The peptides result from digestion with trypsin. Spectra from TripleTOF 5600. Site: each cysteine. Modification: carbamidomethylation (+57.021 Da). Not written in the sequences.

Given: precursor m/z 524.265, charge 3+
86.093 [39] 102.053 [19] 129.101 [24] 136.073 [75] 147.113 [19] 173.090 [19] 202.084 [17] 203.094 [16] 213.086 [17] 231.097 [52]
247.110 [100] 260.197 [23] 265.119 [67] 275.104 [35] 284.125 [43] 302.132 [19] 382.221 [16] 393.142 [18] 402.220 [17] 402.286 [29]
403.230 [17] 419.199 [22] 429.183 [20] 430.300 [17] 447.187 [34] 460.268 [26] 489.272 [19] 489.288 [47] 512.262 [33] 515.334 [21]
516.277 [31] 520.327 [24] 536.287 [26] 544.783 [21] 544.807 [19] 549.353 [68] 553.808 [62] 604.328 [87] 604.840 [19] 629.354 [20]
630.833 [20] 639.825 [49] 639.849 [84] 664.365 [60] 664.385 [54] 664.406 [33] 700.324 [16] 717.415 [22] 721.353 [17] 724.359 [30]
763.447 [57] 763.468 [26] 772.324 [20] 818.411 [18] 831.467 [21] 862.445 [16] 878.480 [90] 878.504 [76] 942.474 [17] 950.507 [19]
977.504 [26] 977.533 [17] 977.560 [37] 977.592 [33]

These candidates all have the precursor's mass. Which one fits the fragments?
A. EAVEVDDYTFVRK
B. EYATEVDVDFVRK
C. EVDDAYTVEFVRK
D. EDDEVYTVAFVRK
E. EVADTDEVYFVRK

The peptide is EYATEVDVDFVRK (B).

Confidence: near certain
Labelled peaks: 129.101 is y1-H2O | 136.073 is Y immonium | 147.113 is y1 | 265.119 is a2 | 275.104 is b2-H2O | 382.221 is y6^2 | 402.286 is y3 | 447.187 is b4-H2O | 489.272 is y8^2 | 544.783 is y9-H2O^2 | 549.353 is y4 | 604.328 is y10^2 | 630.833 is y11-H2O^2 | 639.849 is y11^2 | 664.385 is y5 | 763.447 is y6 | 878.480 is y7 | 977.533 is y8